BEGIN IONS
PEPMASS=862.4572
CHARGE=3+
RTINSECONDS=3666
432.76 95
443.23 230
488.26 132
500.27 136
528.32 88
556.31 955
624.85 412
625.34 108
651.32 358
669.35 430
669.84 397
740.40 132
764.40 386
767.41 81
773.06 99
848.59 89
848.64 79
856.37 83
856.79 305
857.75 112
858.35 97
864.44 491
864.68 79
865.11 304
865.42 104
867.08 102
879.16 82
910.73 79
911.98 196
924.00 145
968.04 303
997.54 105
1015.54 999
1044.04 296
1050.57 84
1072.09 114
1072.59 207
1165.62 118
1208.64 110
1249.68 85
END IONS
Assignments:
| m/z | ion |
|---|---|
| 488.26 | y4+ |
| 651.32 | y5+ +Y |
| 764.40 | y6+ +L |
| 669.35 | y11++ |
| 767.41 | y13++ +PV |
| 1015.54 | y18++ |
| 1072.09 | y19++ +L |
| 443.23 | b4+ |
| 556.31 | b5+ +L |
| 740.40 | b7+ +PS |
| 624.85 | b12++ |
| 968.04 | b18++ |
| 528.32 | a5+ |
| 856.79 | precursor-NH3+++ |
| 1072.59 | y19++ M+1 |
Assignment: [Carbamidomethyl]-LSGQLPSPSKPVPFTEVLYNAQR (prob. 35%) or anything else (prob. 65%)
Precursor neutral mass: 2584.350 Da

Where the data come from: The sample material stems from Bos taurus. The sample: material: feces; setting: rewilded free-ranging herd, forest and coastal foraging; extract: microbial cell protein, in-gel tryptic digest. enzyme=trypsin. Measurements were performed with timsTOF Pro as the instrument.